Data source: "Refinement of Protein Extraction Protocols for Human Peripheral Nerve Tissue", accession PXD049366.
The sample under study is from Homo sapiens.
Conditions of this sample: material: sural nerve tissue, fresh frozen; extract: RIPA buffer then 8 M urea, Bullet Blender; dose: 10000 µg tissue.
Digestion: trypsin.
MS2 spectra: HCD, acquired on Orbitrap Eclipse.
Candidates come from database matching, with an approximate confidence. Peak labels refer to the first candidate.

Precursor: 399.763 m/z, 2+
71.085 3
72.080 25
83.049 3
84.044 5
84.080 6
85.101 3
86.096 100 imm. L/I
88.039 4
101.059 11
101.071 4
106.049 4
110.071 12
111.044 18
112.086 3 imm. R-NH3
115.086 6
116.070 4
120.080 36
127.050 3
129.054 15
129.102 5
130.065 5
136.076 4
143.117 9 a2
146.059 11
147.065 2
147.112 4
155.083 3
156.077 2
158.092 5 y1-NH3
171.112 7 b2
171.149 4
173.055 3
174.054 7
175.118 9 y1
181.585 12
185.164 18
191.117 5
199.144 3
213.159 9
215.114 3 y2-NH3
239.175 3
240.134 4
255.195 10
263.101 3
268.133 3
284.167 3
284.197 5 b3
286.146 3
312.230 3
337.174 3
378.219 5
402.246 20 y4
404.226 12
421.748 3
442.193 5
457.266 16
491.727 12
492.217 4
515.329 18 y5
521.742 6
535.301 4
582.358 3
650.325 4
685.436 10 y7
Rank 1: LGILGLGR
Assignment confidence: moderate
Competing matches: LGIIGLGR (very weak)
Observed mass: 797.511 Da